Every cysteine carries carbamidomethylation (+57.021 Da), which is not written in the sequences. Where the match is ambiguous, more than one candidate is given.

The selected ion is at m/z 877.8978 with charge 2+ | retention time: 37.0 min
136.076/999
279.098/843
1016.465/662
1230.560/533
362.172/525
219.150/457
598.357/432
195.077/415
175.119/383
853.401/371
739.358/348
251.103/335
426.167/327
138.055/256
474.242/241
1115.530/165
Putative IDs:
* YDFVDVYNGHANGQR [confident, 99%]
Modified residues: none; Elemental formula: C77H107N23O25; Mass error: +0.1 ppm; Bond coverage: 9 of 14; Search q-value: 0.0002; Organism: Equus caballus; Measured neutral mass: 1753.781 Da; Order not shown by the fragments: Y1-D2, G9-A11, N12-Q14
Fragment matches:
136.076/999 <Y immonium>
279.098/843 <b2>
1016.465/662 <y9>
1230.560/533 <y11>
362.172/525 <int DFV>
219.150/457 <none>
598.357/432 <none>
195.077/415 <none>
175.119/383 <y1>
853.401/371 <y8>
739.358/348 <y7>
251.103/335 <a2>
426.167/327 <b3>
138.055/256 <none>
474.242/241 <y4>
1115.530/165 <y10>

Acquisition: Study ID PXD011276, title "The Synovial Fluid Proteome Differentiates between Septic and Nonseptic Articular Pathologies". Organism(s): Equus caballus. Conditions of this sample: material: synovial fluid; health: osteochondrosis; extract: ProteoMiner low-abundance protein enrichment, on-bead tryptic digest. Proteolytic enzyme: trypsin. The instrument used was Q Exactive.